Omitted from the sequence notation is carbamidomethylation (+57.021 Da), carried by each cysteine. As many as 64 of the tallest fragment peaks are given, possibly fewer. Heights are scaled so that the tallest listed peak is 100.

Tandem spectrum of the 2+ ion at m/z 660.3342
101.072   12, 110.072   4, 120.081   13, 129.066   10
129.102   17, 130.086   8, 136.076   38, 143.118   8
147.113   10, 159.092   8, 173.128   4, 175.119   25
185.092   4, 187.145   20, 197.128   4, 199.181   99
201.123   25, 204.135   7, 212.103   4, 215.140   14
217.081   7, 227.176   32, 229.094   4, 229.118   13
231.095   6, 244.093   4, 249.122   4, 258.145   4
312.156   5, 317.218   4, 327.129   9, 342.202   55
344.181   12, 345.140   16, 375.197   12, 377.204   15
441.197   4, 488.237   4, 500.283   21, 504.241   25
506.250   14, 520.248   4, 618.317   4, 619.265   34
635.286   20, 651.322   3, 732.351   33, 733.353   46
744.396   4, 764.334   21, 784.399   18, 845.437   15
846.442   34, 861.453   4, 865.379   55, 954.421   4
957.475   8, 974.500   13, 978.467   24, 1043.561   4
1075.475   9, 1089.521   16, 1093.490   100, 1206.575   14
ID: LLDLTEEETEK
Conf.: firm, 99%
Mods: none
Molecular formula: C56H94N12O24
Source protein: PCI domain-containing protein (SMACR_04308, A0A8S9A2G9)
Taxon: Sordaria macrospora
Observed mass: 1318.654 Da
Peaks accounted for: 1093.49 (y9), 199.18 (a2), 342.20 (b3), 865.38 (y7), 227.18 (b2), 201.12 (int(LD-CO)), 978.47 (y8), 764.33 (y6), 635.29 (y5), 187.15 (int(LT-CO)), 129.10 (y1-H2O), 377.20 (y3), 215.14 (int(LT)), 506.25 (y4), 1206.58 (y10), 229.12 (int(LD)), 344.18 (int(LTE)), 147.11 (y1), 1075.48 (y9-H2O), 130.09 (y1-NH3), 488.24 (y4-H2O), 258.15 (y2-H2O), 197.13 (int(LT-H2O)), 651.32 (precursor-H2O(2+))

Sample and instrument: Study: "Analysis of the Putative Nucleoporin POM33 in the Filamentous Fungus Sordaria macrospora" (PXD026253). Organism(s): Sordaria macrospora. Experimental condition: material: mycelium; medium: biomalt maize medium (BMM), liquid; time: 3 days growth; extract: anti-TagRFP-T pulldown, in-gel tryptic digest. Digestion: trypsin. Run on Q Exactive HF. Note that fragments of known charge are reported as if singly charged.